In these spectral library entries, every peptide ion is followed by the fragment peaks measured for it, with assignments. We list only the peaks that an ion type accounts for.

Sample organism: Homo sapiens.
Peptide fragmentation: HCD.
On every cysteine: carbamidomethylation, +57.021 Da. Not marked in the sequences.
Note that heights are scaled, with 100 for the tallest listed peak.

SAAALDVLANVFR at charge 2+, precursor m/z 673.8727
120.081 47 immonium F
131.081 21 a2
143.081 5 int AA
157.134 4 int AL-CO
159.077 51 b2
175.119 31 y1
185.128 10 int AL
212.103 5 b3-H2O
230.114 81 b3
256.166 4 int AAL
273.157 5 a4
283.140 14 b4-H2O
300.156 3 int ALD
301.151 50 b4
305.160 3 y2-NH3
322.188 11 y2
327.203 5 int AAAL
371.191 6 int AALD
396.224 5 b5-H2O
414.234 11 b5
511.251 4 b6-H2O
529.264 5 b6
535.296 13 y4
589.313 4 y5-NH3
606.336 48 y5
628.328 4 b7
719.416 69 y6
818.488 36 y7
933.515 100 y8
1046.598 51 y9
1117.639 19 y10
1188.678 5 y11
Assignment confidence: 99%

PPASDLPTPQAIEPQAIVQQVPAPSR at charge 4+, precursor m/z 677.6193
141.103 2 int PA-CO
157.134 2 int AI-CO
169.097 2 int PA
175.120 2 y1
185.129 2 int AI
198.125 2 int PQ-CO
200.140 1 int VQ-CO
213.161 2 int IV
226.119 26 int PQ
228.135 5 int VQ
243.135 2 int IE
257.126 4 int QQ
264.151 9 y5++
266.151 2 b3
284.198 2 int AIV
297.157 23 int PQA
342.178 4 y3-NH3
353.184 1 b4
356.194 5 int VQQ
359.205 8 y3
396.226 1 int QVPA
410.242 11 int PQAI
426.201 2 int EPQA
430.240 4 y4
432.741 2 y8-H2O++
468.211 6 b5
527.296 100 y5
553.301 2 a6
581.296 13 b6
608.346 1 int PTPQAI
626.365 12 y6
638.362 3 y12-H2O++
695.896 7 y13++
737.396 3 y7-NH3
751.416 2 y14-H2O++
754.424 12 y7
761.385 9 b8-H2O
779.397 36 b8
882.483 16 y8
964.533 1 y9-NH3
981.554 14 y9
1004.509 5 b10
1057.543 2 b11-H2O
1075.546 12 b11
1094.634 4 y10
1165.666 4 y11
1188.635 5 b12
1299.670 3 b13-H2O
1317.676 12 b13
Assignment confidence: 99%